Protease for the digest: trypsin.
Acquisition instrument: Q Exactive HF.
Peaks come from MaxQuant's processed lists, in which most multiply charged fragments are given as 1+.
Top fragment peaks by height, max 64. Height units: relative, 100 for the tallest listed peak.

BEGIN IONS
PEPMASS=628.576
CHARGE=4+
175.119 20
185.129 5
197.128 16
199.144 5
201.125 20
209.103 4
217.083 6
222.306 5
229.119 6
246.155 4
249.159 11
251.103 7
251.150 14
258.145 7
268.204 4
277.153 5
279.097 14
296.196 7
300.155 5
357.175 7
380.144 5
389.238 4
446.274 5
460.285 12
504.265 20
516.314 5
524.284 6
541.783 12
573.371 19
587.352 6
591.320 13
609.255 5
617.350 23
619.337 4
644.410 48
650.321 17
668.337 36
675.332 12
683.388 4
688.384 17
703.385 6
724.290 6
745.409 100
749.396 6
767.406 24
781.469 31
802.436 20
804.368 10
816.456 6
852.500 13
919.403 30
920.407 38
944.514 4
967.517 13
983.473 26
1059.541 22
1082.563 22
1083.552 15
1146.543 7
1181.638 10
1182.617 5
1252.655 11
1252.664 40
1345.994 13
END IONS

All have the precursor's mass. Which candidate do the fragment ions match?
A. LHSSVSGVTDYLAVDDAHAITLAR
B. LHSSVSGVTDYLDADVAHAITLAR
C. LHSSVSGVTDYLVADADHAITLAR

Best fit: A

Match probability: 99%
What each peak is: y1 (175.119) | int(LA) (185.129) | int(VT) (201.125) | int(AH) (209.103) | int(TD) (217.083) | y2 (246.155) | int(YL-CO) (249.159) | int(DY-CO) (251.103) | b2 (251.150) | int(GVT) (258.145) | int(YL) (277.153) | int(DY) (279.097) | int(TDY) (380.144) | y4 (460.285) | b5 (524.284) | y10^2 (541.783) | y5 (573.371) | y11^2 (591.320) | y6 (644.410) | b7-H2O (650.321) | b7 (668.337) | y13^2 (683.388) | b8-H2O (749.396) | b8 (767.406) | y7 (781.469) | y8 (852.500) | b10 (983.473) | y10 (1082.563) | b11 (1146.543) | y11 (1181.638) | y12 (1252.664)